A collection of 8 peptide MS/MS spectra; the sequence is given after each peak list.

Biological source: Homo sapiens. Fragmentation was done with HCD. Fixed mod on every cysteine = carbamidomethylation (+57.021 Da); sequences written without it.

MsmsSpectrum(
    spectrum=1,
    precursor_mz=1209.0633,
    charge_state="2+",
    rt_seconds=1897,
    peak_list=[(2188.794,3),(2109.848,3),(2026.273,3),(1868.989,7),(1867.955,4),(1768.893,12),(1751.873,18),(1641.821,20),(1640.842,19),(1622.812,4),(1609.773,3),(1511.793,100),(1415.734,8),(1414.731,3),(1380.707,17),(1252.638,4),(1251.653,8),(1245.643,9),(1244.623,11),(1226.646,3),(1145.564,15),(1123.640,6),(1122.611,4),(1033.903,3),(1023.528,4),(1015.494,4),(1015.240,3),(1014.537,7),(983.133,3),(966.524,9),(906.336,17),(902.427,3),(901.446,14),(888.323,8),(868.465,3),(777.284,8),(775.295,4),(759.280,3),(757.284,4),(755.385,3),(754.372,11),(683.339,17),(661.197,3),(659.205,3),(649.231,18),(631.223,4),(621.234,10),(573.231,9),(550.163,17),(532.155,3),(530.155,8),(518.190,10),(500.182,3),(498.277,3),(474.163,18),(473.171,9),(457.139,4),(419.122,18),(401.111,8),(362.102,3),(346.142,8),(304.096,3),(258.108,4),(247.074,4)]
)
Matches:
#1 MGDDMVQEPGLVMIFAHGVEEI (high)
Chemical formula: C105H165N25O34S3; Monoisotopic mass: 2416.1113 Da; Cleavages seen: 13 of 21; Species: Homo sapiens; Order not fixed by the main ion series: M1-D3, G10-L11, H17-I22
Peaks accounted for: y6 683.339, y7 754.372, y8 901.446, y9 1014.537, y10 1145.564, y11 1244.623, y13 1414.731, y14 1511.793, y15 1640.842, y16 1768.893, y17 1867.955, b3 304.096, b4 419.122, b5 550.163, b6 649.231, b7 777.284, b8 906.336, y11-18 1226.646, y15-18 1622.812, y16-17 1751.873, b4-18 401.111, b5-18 532.155, b6-18 631.223, b7-18 759.280, b8-18 888.323, a6 621.234, internal DM 247.074, internal QE 258.108, internal DMV 346.142, internal DDM 362.102, internal PGLVM 498.277

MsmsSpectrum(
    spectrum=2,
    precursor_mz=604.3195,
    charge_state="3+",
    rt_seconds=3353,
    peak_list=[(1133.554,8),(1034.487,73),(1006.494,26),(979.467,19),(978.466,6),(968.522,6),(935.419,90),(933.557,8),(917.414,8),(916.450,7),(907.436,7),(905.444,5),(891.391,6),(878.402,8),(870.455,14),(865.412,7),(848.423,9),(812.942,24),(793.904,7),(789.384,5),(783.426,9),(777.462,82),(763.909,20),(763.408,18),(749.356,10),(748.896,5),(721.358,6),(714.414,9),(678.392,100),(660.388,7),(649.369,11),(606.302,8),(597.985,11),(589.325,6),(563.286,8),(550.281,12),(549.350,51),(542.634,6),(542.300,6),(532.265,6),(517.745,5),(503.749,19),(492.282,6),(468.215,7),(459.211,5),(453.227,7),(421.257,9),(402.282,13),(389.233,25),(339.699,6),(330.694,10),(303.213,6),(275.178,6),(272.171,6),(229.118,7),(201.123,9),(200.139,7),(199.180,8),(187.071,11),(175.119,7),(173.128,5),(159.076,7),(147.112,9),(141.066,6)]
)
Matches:
#1 ADVYRDGTGVVEFVRK (high)
Chemical formula: C80H127N23O25; Monoisotopic mass: 1809.9373 Da; Cleavages seen: 11 of 15; Species: Homo sapiens; Order not fixed by the main ion series: Y4-T8
Peaks accounted for: y1 147.112, y2 303.213, y3 402.282, y4 549.350, y4(2+) 275.178, y5 678.392, y5(2+) 339.699, y6 777.462, y6(2+) 389.233, y8 933.557, y13(2+) 763.408, y14(2+) 812.942, y14(3+) 542.300, y15(2+) 870.455, b2 187.071, b8 878.402, b9 935.419, b9(2+) 468.215, b10 1034.487, b10(2+) 517.745, b11 1133.554, y5-18(2+) 330.694, b9-18 917.414, b9-18(2+) 459.211, a2 159.076, a10 1006.494, internal VE-28 201.123, internal VE 229.118, y14(3+) isotope 542.634, y13(2+) isotope 763.909

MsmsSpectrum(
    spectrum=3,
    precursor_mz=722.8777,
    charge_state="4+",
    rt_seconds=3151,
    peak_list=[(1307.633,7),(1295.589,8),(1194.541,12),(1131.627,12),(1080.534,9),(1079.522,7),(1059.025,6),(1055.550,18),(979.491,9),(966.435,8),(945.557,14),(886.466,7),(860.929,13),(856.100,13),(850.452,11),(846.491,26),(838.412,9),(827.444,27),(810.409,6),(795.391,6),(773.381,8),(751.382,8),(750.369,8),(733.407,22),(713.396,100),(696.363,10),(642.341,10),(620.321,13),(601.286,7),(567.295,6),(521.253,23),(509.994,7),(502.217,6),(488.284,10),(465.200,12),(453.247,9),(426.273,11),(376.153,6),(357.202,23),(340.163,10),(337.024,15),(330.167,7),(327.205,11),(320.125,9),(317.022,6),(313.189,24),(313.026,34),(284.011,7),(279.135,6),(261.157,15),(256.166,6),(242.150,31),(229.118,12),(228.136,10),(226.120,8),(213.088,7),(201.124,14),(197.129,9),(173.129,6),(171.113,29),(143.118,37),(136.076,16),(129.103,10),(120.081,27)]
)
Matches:
#1 AVAALSEISESHPNSNLLDLNPQNINK (fairly high)
Chemical formula: C123H202N36O44; Monoisotopic mass: 2887.4676 Da; Cleavages seen: 10 of 26; Species: Homo sapiens; Order not fixed by the main ion series: A1-V2, S6-L17, D19-L20, P22-Q23, N24-I25, N26-K27
Peaks accounted for: y2 261.157, y4 488.284, y6 713.396, y6(2+) 357.202, y7 827.444, y9 1055.550, b2 171.113, b3 242.150, b4 313.189, b5 426.273, b17(2+) 860.929, y1-18 129.103, y6-17 696.363, y7-17 810.409, y19-17(2+) 1059.025, b16-18(2+) 795.391, a2 143.118, internal LS-28 173.129, internal LS 201.124, internal PQ 226.120, internal NL 228.136, internal LD 229.118, internal AAL 256.166, internal LSE 330.167, internal NPQ 340.163, internal LNPQ 453.247, internal PQNIN 567.295

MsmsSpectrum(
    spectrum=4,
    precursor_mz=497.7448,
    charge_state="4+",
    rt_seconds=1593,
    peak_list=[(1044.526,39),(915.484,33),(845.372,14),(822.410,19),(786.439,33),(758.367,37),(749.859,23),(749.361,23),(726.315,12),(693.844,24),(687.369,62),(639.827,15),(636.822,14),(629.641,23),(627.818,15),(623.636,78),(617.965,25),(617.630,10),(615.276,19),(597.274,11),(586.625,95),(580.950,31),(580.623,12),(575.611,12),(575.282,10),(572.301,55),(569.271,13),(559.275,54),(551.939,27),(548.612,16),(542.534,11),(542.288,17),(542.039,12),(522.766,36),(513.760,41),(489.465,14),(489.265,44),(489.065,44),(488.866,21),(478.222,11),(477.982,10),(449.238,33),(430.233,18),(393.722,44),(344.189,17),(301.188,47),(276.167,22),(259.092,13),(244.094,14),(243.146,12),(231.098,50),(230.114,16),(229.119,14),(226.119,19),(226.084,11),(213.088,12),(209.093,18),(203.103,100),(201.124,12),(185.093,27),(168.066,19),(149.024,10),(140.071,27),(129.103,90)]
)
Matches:
#1 TENKENEVEEVKEEGPK (high)
Chemical formula: C82H134N22O35; Monoisotopic mass: 1986.9382 Da; Cleavages seen: 14 of 16; Species: Homo sapiens; Order not fixed by the main ion series: G15-K17
Peaks accounted for: y3 301.188, y4 430.233, y5 559.275, y6 687.369, y6(2+) 344.189, y7 786.439, y7(2+) 393.722, y8 915.484, y9 1044.526, y9(2+) 522.766, y10(2+) 572.301, y11(2+) 636.822, y12(2+) 693.844, y13(2+) 758.367, y14(2+) 822.410, y14(3+) 548.612, y15(3+) 586.625, y16(3+) 629.641, b2 231.098, b7 845.372, y1-18 129.103, y8-18(2+) 449.238, y9-18(2+) 513.760, y11-18(2+) 627.818, y13-18(2+) 749.361, y13-17(2+) 749.859, b2-18 213.088, a2 203.103, internal EV-28 201.124, internal EN-18 226.084, internal EV 229.119, internal NK 243.146, internal EN 244.094, internal EE 259.092

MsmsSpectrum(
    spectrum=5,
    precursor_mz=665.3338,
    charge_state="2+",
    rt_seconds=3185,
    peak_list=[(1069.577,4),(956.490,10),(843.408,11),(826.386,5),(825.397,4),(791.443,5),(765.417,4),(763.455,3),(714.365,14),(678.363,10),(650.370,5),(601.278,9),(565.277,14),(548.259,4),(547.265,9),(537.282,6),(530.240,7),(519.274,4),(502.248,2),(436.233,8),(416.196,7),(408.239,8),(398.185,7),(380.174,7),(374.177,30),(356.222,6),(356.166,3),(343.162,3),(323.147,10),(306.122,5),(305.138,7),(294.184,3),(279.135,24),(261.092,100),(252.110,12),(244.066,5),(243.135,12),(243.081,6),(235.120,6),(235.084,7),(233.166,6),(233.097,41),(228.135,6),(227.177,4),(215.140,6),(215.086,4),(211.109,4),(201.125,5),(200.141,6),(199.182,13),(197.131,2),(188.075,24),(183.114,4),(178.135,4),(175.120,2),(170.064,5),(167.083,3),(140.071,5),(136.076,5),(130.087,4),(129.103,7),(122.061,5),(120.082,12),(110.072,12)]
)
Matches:
#1 MEIIELANHPY (high)
Chemical formula: C60H92N14O18S; Monoisotopic mass: 1328.6435 Da; Cleavages seen: 8 of 10; Species: Homo sapiens; Order not fixed by the main ion series: M1-E2, P10-Y11
Peaks accounted for: y2 279.135, y3 416.196, y4 530.240, y5 601.278, y6 714.365, y7 843.408, y8 956.490, y9 1069.577, b2 261.092, b3 374.177, y3-18 398.185, y7-18 825.397, y7-17 826.386, b2-18 243.081, b3-18 356.166, a2 233.097, internal II-28 199.182, internal EI-28 215.140, internal II 227.177, internal HP 235.120, internal EI 243.135, internal NH 252.110, internal ANH 323.147, internal EII 356.222, internal LANH 436.233, immonium H 110.072, immonium Y 136.076

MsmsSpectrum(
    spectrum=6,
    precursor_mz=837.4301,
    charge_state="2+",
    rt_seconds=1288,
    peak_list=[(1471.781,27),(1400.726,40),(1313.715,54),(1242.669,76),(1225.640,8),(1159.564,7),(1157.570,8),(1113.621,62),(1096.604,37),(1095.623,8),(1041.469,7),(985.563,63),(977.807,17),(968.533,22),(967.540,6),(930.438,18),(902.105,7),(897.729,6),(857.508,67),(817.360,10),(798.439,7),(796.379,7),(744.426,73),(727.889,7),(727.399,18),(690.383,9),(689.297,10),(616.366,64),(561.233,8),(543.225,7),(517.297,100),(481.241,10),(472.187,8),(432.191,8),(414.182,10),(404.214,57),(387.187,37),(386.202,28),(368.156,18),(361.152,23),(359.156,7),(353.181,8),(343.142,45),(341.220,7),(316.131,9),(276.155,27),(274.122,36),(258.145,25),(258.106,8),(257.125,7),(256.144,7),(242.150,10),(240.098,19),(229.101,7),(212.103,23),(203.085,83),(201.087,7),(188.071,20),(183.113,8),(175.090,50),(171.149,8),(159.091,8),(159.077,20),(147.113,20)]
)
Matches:
#1 AMASAEQQLQVLQEK (high)
Chemical formula: C70H120N20O25S; Monoisotopic mass: 1672.8454 Da; Cleavages seen: 13 of 14; Species: Homo sapiens; Order not fixed by the main ion series: A1-M2
Peaks accounted for: y1 147.113, y2 276.155, y3 404.214, y4 517.297, y5 616.366, y6 744.426, y7 857.508, y8 985.563, y9 1113.621, y10 1242.669, y11 1313.715, y12 1400.726, y13 1471.781, b2 203.085, b3 274.122, b4 361.152, b5 432.191, b6 561.233, b7 689.297, b9 930.438, b11 1157.570, y2-18 258.145, y3-18 386.202, y3-17 387.187, y6-17 727.399, y8-17 968.533, y9-18 1095.623, y9-17 1096.604, y10-17 1225.640, b4-18 343.142, b5-18 414.182, b6-18 543.225, b10-17 1041.469, a2 175.090, internal AS 159.077, internal AE 201.087, internal EQ-18 240.098, internal QL 242.150, internal QQ 257.125, internal EQ 258.106, internal LQV 341.220, internal ASAE 359.156

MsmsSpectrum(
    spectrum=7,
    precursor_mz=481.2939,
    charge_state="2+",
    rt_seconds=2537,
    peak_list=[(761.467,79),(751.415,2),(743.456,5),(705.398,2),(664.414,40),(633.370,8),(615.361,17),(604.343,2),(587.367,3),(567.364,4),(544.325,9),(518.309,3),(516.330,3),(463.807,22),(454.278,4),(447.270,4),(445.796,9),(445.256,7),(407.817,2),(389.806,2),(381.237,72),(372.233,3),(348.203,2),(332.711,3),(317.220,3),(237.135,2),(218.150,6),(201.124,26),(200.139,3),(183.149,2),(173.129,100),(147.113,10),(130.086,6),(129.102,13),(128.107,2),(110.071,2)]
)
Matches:
#1 SLPPLHVAK (high)
Chemical formula: C45H76N12O11; Monoisotopic mass: 960.5757 Da; Cleavages seen: 7 of 8; Species: Homo sapiens; Order not fixed by the main ion series: S1-L2
Peaks accounted for: y1 147.113, y2 218.150, y3 317.220, y4 454.278, y5 567.364, y6 664.414, y6(2+) 332.711, y7 761.467, y7(2+) 381.237, b2 201.124, y1-18 129.102, y1-17 130.086, y2-18 200.139, a2 173.129, internal HV 237.135, internal PLH 348.203, internal PPLH 445.256, internal PLHV 447.270, internal PLHVA 518.309, internal PPLHV 544.325, internal PPLHVA 615.361, immonium H 110.071

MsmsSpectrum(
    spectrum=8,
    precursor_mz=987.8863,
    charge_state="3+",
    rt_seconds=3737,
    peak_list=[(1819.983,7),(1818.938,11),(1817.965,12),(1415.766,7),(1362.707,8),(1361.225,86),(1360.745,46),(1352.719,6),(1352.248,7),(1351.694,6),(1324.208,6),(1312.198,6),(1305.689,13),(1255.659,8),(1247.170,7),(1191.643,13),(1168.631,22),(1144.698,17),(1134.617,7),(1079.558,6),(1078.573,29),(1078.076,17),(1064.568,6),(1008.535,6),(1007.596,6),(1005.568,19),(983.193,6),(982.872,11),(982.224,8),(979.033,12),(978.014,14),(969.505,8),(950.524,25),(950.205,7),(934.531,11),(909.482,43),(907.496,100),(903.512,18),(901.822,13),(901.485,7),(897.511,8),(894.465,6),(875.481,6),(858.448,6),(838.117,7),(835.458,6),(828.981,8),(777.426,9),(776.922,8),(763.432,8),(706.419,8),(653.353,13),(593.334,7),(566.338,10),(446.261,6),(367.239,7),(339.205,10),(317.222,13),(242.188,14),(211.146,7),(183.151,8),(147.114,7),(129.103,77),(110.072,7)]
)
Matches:
#1 IKPLQNLSLHPGSSALHYAVELFEGLK (high)
Chemical formula: C137H217N35O38; Monoisotopic mass: 2960.6124 Da; Cleavages seen: 18 of 26; Species: Homo sapiens; Order not fixed by the main ion series: I1-K2, S8-L9, P11-L16, G25-L26
Peaks accounted for: y1 147.114, y3 317.222, y4 446.261, y5 593.334, y6 706.419, y7 835.458, y8 934.531, y9 1005.568, y10 1168.631, y11 1305.689, y11(2+) 653.353, y17 1817.965, y17(2+) 909.482, y18(2+) 978.014, y20(2+) 1078.076, y21(2+) 1134.617, y22(2+) 1191.643, y23(2+) 1255.659, y24(2+) 1312.198, y25(2+) 1360.745, y25(3+) 907.496, b2 242.188, b10 1144.698, b16(2+) 828.981, b17(2+) 897.511, b18(2+) 979.033, y1-18 129.103, y18-17(2+) 969.505, y23-17(2+) 1247.170, y26-18(2+) 1415.766, b6-17(2+) 339.205, b15-18(2+) 763.432, parent-17(3+) 982.224, internal PL-28 183.151, internal PL 211.146, internal PLQNL 566.338, immonium H 110.072, y20(2+) isotope 1078.573